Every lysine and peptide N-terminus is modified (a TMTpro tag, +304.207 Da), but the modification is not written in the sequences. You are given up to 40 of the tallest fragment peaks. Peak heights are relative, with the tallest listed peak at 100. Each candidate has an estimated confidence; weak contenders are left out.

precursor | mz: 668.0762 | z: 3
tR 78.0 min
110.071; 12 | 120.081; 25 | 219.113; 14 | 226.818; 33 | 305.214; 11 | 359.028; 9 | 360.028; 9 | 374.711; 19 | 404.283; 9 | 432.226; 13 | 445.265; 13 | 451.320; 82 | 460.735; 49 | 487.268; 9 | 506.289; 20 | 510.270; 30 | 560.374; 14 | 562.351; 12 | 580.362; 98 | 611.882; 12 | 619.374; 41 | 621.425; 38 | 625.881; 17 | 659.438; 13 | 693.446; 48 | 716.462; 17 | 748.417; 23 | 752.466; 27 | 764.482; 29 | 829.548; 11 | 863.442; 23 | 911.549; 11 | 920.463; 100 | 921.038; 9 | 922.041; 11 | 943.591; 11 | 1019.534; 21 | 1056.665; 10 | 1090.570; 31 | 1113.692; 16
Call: VGVVGIGGLGHMGIK
Match probability: 99%
Chemical formula: C78[13C]14H158N20[15N]4O22S | Calculated mass: 2001.2054 Da | Error: +0.7 ppm | Explained intensity: 30%
Peak identities:
y(1)+: 451.320
y(3)+: 621.425
y(4)+: 752.466
b(11)++: 625.881
b(5)+: 716.462
b(10)+: 1113.692
b(3)+: 560.374
y(5)++: 445.265
b(4)+: 659.438
immonium H: 110.071
b(8)+: 943.591
b(6)+: 829.548
intact tag: 305.214
b(9)+: 1056.665
b(1)+: 404.283
Probably co-isolated: SNLEDGVAFAIEK [z=3] - b(2)+ 506.289, y(2)+ 580.362, b(3)+ 619.374, y(3)+ 693.446, b(4)+ 748.417, y(4)+ 764.482, b(5)+ 863.442, y(5)+ 911.549, b(6)+ 920.463, b(7)+ 1019.534, b(8)+ 1090.570

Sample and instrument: The digestion used trypsin. The instrument used was Orbitrap Fusion Lumos.